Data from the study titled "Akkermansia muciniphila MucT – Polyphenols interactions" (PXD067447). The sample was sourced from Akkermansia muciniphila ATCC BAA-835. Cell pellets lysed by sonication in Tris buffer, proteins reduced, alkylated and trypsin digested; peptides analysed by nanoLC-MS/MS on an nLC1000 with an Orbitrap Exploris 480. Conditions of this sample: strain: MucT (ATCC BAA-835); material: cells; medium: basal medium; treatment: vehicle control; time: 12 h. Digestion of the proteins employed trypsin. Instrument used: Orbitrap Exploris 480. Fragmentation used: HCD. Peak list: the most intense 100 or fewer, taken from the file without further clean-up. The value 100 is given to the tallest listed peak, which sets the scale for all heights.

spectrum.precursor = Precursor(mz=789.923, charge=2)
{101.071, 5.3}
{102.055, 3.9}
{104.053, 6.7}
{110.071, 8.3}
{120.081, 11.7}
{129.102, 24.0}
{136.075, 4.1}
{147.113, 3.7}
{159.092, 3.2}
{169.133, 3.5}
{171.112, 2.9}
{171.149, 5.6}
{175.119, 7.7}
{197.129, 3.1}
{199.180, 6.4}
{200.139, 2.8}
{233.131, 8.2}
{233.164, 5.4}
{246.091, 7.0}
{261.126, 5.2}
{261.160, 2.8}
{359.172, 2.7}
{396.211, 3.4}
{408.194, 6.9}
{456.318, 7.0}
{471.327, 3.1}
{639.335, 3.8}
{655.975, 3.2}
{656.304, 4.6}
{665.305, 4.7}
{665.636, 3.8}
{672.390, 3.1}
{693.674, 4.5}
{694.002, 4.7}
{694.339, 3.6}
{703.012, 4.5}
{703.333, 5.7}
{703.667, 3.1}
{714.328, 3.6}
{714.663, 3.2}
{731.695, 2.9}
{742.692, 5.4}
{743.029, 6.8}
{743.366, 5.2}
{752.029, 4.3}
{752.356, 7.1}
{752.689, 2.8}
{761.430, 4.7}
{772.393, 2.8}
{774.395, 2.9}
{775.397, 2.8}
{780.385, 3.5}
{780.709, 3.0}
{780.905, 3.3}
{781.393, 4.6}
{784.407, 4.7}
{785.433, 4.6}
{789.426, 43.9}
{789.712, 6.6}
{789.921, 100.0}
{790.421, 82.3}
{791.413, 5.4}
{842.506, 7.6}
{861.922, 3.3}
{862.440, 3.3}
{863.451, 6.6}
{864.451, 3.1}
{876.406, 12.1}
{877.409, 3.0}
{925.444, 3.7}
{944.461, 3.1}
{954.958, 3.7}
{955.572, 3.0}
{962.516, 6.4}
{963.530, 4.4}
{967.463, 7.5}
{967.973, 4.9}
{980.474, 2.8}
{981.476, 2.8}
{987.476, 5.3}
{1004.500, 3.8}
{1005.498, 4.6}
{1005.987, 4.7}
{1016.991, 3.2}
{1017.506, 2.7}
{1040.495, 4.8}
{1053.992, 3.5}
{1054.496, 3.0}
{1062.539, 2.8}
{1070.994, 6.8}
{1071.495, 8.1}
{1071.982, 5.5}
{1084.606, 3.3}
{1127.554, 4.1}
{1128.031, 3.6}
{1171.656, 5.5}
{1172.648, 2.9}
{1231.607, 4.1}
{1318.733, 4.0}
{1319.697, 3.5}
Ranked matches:
1. M(+15.99)LFSELGLSEPVLK - high
Modified residues: oxidation on M1; Formula: C72H119N15O22S; Calculated monoisotopic mass: 1577.8375 Da; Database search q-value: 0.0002; Species: Akkermansia muciniphila; Residues whose order the peaks leave open: M1-L2, S4-E5, G7-L8, S9-E10, P11-L13
Interpreted peaks: 147.113 (y1), 456.318 (y4), 672.390 (y6), 842.506 (y8), 955.572 (y9), 1171.656 (y11), 1318.733 (y12), 261.126 (b2), 408.194 (b3), 129.102 (y1-H2O), 197.129 (b2-CH4SO), 233.131 (a2), 789.921 (parent 2+), 102.055 (imm E), 104.053 (imm M), 120.081 (imm F), 790.421 (parent 2+ 13C)